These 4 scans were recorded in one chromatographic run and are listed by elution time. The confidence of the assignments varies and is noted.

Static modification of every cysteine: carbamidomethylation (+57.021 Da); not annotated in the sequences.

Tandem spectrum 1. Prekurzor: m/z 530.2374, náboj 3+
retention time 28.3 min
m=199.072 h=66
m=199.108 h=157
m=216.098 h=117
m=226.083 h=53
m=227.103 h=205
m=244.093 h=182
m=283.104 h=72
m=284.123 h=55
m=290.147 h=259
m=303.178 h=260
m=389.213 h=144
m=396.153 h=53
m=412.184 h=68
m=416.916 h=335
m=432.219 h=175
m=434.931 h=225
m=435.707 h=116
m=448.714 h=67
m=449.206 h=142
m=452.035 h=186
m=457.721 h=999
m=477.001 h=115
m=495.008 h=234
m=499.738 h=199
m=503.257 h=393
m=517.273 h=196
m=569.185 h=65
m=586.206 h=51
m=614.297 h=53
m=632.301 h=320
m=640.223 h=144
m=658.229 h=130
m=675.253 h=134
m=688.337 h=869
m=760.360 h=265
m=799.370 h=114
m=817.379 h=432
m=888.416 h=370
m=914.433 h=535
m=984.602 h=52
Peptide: NEGSESAPEGQAQ[+0.9840]QR, probability 90%; alternatively NEGSESAPEGQAQQ[+0.9840]R, probability 5%
These differ only in where the modification sits.
Modified residues: deamidation on Q13; Intensity explained: 61%; Neutral mass: 1587.690 Da
Peak annotations (top candidate):
  199.108 internal PE-CO
  216.098 a2
  226.083 b2-H2O
  227.103 internal PE
  244.093 b2
  283.104 b3-H2O
  284.123 internal PEG
  303.178 y2
  412.184 internal PEGQ
  432.219 y3
  448.714 y8-H2O^2
  449.206 y8-NH3^2
  457.721 y8^2
  503.257 y4
  586.206 b6-H2O
  614.297 y5-NH3
  658.229 b7-NH3
  675.253 b7
  688.337 y6
  799.370 y7-H2O
  817.379 y7
  914.433 y8

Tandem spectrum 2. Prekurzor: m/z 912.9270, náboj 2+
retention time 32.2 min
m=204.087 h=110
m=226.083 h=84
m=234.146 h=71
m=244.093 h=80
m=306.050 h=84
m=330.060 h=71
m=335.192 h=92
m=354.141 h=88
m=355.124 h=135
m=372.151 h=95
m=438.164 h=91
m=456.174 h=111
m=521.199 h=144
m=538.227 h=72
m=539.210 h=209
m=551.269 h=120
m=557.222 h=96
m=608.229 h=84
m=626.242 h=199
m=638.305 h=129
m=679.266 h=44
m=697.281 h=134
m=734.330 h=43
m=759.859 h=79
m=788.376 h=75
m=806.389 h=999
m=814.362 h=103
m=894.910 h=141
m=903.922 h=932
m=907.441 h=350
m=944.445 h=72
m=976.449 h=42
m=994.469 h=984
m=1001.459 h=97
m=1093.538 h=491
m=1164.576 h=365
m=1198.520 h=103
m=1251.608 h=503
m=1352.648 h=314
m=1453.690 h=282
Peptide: QN[+0.9840]QTTSAVSTPASSETSK, probability 80%; alternatively Q[+0.9840]NQTTSAVSTPASSETSK, probability 15%
These differ only in where the modification sits.
Neutral mass: 1823.839 Da
Peak annotations (top candidate):
  226.083 b2-H2O
  234.146 y2
  244.093 b2
  335.192 y3
  354.141 b3-H2O
  355.124 b3-NH3
  372.151 b3
  456.174 b4-NH3
  551.269 y5
  557.222 b5-NH3
  638.305 y6
  788.376 y8-H2O
  806.389 y8
  814.362 b8-NH3
  903.922 parent-H2O^2
  907.441 y9
  976.449 y10-H2O
  994.469 y10
  1001.459 b10-H2O
  1093.538 y11
  1164.576 y12
  1251.608 y13
  1352.648 y14
  1453.690 y15

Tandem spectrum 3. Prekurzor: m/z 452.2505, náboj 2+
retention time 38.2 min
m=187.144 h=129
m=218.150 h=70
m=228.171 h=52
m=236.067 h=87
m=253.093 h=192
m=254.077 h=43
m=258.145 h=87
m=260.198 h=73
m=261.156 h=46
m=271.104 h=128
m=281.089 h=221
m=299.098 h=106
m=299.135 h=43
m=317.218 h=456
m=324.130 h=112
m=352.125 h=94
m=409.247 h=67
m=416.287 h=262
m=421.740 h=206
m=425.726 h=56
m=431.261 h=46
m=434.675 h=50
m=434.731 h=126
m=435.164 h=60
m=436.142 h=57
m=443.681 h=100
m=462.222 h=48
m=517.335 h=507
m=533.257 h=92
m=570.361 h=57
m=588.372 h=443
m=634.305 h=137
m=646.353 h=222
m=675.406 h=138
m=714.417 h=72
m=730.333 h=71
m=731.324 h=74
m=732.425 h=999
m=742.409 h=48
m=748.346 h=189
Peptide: [+43.0058]-QGSATVGLK, probability 99%
Modified residues: carbamylation on the N-terminus; Intensity explained: 53%; Neutral mass: 902.486 Da
Peak annotations:
  258.145 internal TVG
  260.198 y2
  299.098 b3-NH3
  317.218 y3
  416.287 y4
  517.335 y5
  570.361 y6-H2O
  588.372 y6
  675.406 y7
  714.417 y8-H2O
  732.425 y8

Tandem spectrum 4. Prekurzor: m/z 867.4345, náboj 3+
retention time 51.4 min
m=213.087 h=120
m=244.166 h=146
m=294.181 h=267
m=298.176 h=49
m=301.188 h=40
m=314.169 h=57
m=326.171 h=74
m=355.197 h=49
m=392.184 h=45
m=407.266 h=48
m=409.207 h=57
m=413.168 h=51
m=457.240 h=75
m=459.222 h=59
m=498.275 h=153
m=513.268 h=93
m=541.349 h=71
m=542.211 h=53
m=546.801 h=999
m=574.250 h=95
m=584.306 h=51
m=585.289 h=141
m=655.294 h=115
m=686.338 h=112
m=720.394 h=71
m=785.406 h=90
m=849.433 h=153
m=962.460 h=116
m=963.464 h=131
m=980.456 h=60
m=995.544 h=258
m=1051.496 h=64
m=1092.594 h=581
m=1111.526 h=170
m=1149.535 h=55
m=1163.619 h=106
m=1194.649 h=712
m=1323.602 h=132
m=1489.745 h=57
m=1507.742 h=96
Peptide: GTGLQPGEEELPDIAPPLVTPDEPK at M+1, probability 90%
Modified residues: none; Intensity explained: 58%; Neutral mass: 2599.282 Da (M+1 peak)
Peak annotations:
  213.087 internal PD
  244.166 y2
  298.176 internal VTP
  326.171 internal LPD
  355.197 y3-H2O
  407.266 internal PPLV
  413.168 internal PGEE
  457.240 b5
  498.275 y9^2
  542.211 internal PGEEE
  546.801 y10^2
  585.289 y5
  655.294 internal PGEEEL
  686.338 y6
  785.406 y7
  995.544 y9
  1092.594 y10
  1111.526 b11
  1323.602 b13

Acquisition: The sample was obtained from Homo sapiens. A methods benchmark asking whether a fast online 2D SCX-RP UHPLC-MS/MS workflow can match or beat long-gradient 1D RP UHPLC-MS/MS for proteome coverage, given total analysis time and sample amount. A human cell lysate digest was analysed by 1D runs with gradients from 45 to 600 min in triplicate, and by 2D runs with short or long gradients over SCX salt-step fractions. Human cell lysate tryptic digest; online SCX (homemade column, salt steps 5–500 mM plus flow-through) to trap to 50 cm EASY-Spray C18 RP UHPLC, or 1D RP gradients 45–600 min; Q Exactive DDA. The sample: run type: fraction series; material: cell lysate tryptic digest; method: 2D SCX-RP UHPLC-MS/MS, short gradients; fraction: SCX flow-through. Protease used: trypsin. The fragmentation method was HCD.